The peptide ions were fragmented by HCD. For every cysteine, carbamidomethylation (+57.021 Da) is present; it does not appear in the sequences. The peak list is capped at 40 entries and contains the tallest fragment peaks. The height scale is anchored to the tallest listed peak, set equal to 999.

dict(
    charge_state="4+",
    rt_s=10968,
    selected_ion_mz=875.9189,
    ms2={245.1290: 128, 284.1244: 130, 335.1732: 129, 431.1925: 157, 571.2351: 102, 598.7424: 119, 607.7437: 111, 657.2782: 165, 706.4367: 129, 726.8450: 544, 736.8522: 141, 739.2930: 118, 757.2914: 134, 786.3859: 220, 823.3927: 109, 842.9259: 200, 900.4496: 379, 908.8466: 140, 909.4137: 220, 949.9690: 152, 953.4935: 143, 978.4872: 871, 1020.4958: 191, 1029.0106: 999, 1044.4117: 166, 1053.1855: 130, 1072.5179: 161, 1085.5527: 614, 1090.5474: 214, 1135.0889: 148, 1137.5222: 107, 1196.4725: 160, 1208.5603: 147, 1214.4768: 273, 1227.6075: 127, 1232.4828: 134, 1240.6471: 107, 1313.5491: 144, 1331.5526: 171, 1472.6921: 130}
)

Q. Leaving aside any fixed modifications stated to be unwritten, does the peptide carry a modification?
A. No modifications to list.

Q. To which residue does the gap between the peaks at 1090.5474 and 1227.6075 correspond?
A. The spacing of 137.0601 matches histidine (H), whose residue mass is 137.0589.

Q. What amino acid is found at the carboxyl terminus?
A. K, that is, lysine.

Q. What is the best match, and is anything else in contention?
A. SAEGPEGEGTESTVITGVDIVMNHHLQETSFTK
Reliability: 99%

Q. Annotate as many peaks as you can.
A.
284.1244 → EGP internal
571.2351 → b6
736.8522 → y12^2+
739.2930 → b8-H2O
757.2914 → b8
786.3859 → y13^2+
823.3927 → y7-NH3
842.9259 → y14^2+
900.4496 → y15^2+
949.9690 → y16^2+
953.4935 → y8
978.4872 → y17^2+
1020.4958 → y28^3+
1029.0106 → y18^2+
1044.4117 → b11
1085.5527 → y19^2+
1090.5474 → y9
1135.0889 → y20^2+
1214.4768 → b13-H2O
1227.6075 → y10
1232.4828 → b13
1313.5491 → b14-H2O
1331.5526 → b14
1472.6921 → y12

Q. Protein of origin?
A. Translationally-controlled tumor protein (TPT1, P13693), residues 53 to 85.

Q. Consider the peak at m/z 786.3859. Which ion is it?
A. m/z 786.3859, ion y13^2+, the last 13 residues (VMNHHLQETSFTK), charge 2+.

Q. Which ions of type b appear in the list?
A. b6, b8, b11, b13 and b14.

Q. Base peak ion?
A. m/z 1029.0106: y18^2+, the last 18 residues (TGVDIVMNHHLQETSFTK), charge 2+.